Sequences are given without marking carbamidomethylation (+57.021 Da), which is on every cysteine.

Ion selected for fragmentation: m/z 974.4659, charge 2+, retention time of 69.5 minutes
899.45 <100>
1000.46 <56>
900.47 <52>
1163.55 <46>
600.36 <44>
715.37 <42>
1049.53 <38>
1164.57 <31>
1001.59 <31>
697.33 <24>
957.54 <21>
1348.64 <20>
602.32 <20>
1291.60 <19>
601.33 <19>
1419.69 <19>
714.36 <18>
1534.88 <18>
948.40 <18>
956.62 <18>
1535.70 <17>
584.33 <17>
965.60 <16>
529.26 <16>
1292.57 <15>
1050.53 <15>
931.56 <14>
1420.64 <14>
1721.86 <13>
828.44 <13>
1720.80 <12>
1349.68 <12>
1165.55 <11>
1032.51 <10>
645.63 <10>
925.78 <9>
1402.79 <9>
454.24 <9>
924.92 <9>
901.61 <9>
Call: VKWDQQYTPSDYVYR
Match confidence: 99%
Close rivals: none found
Mods: none; Formula: C90H126N22O27; Monoisotopic mass: 1946.9163 Da; Explained intensity: 80%; Cleavages seen: 10 of 14; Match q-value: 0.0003; Order not fixed by the main ion series: P9-S10, Y12-R15
What each peak is:
899.45 <100> [y7+]
1000.46 <56> [y8+]
900.47 <52> [y7+ 13C]
1163.55 <46> [y9+]
600.36 <44> [y4+]
715.37 <42> [y5+]
1049.53 <38> [b8+]
1164.57 <31> [y9+ 13C]
1001.59 <31> [y8+ 13C]
697.33 <24> [y5-H2O+]
957.54 <21> [?]
1348.64 <20> [b11+]
602.32 <20> [?]
1291.60 <19> [y10+]
601.33 <19> [y4+ 13C]
1419.69 <19> [y11+]
714.36 <18> [?]
1534.88 <18> [y12+]
948.40 <18> [b7+]
956.62 <18> [?]
1535.70 <17> [y12+ 13C]
584.33 <17> [?]
965.60 <16> [p-H2O++]
529.26 <16> [b4+]
1292.57 <15> [y10+ 13C]
1050.53 <15> [b8+ 13C]
931.56 <14> [?]
1420.64 <14> [y11+ 13C]
1721.86 <13> [y13+ 13C]
828.44 <13> [?]
1720.80 <12> [y13+]
1349.68 <12> [b11+ 13C]
1165.55 <11> [?]
1032.51 <10> [b8-NH3+]
645.63 <10> [?]
925.78 <9> [?]
1402.79 <9> [?]
454.24 <9> [?]
924.92 <9> [y14++]
901.61 <9> [?]

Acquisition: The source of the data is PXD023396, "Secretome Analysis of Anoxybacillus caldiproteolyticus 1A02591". Sample source (organism): Thermaerobacillus caldiproteolyticus. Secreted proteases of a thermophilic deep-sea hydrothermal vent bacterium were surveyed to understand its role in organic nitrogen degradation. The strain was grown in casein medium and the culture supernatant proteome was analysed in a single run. The sample: strain: 1A02591; material: culture supernatant (secretome); medium: casein medium (0.3% casein, 0.2% yeast extract, artificial seawater, pH 7.5); time: 12 h growth at 55°C; extract: TCA/acetone precipitated proteins, trypsin digest; genome: JAEILW000000000. The enzyme used for digestion was trypsin. Peptides were fragmented with CID and the spectra were recorded on LTQ Orbitrap Elite. Fragment tolerance: 0.5 m/z.